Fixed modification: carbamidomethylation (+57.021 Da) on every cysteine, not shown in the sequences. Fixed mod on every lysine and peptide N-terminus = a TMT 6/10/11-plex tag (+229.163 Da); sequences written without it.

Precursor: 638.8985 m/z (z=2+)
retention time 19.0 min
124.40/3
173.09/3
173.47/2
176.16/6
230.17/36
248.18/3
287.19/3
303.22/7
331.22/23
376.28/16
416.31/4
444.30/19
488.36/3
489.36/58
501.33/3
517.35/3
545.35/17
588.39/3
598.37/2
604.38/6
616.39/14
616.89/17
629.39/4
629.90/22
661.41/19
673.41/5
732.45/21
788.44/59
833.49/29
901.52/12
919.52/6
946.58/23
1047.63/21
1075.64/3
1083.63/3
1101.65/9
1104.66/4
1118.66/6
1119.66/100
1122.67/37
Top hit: TLTAGDLK
Confidence in the match: confident
Modifications: only the fixed ones
Monoisotopic mass: 1275.7804 Da
Error: +1.6 ppm
Bonds covered: 7 of 7
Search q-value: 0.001
Source protein: Transmembrane 9 superfamily member (CHLRE_16g675958v5, A0A2K3CTZ8)
Location: 69-76
Protein's organism: Chlamydomonas reinhardtii
Observed mass: 1275.782 Da
Stretches of unproven order: none
Ions assigned: int(TA) 173.09 | cleaved tag 230.17 | a1 303.22 | b1 331.22 | y1 376.28 | a2 416.31 | b2 444.30 | y2 489.36 | a3 517.35 | b3 545.35 | a4 588.39 | b4-H2O 598.37 | b4 616.39 | precursor-H2O++ 629.90 | y4 661.41 | b5 673.41 | y5 732.45 | b6 788.44 | y6 833.49 | b7 901.52 | y7 946.58

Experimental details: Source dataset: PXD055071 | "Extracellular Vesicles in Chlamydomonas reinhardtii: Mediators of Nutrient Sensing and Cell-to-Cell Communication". The sample was taken from Chlamydomonas reinhardtii. Conditions of this sample: material: extracellular vesicles from culture medium. The peptides result from digestion with trypsin. Instrument: Orbitrap Fusion; fragmentation: HCD.